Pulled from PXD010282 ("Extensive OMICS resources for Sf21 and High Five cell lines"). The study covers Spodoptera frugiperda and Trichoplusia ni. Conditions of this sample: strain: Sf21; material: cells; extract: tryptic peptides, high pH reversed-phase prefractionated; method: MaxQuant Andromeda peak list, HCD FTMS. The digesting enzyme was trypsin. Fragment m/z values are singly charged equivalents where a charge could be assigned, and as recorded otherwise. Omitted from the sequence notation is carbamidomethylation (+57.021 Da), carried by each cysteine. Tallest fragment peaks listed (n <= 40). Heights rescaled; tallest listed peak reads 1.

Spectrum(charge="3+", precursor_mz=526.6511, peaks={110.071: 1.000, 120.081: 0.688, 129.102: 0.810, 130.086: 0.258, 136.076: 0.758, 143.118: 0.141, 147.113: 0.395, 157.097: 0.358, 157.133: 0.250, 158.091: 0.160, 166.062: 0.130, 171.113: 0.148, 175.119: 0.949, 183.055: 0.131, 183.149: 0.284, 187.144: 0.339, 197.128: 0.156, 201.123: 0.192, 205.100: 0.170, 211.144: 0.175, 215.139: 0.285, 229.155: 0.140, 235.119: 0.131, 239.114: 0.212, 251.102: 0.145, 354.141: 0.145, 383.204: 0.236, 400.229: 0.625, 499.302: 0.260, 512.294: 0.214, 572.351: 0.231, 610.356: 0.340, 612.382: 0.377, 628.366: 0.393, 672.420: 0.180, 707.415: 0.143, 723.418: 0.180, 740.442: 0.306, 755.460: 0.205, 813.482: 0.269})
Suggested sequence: KPITTSPIQIVPQR
Confidence: high
Formula: C71H124N20O20
Intensity explained: 32%
Backbone bonds with an ion: 6 of 13
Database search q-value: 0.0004
Peaks accounted for: y1-NH3 = 158.091 | y1 = 175.119 | y3-NH3 = 383.204 | y3 = 400.229 | y4 = 499.302 | b6-H2O = 610.356 | y5 = 612.382 | b6 = 628.366 | b7-H2O = 707.415 | y6-NH3 = 723.418 | y6 = 740.442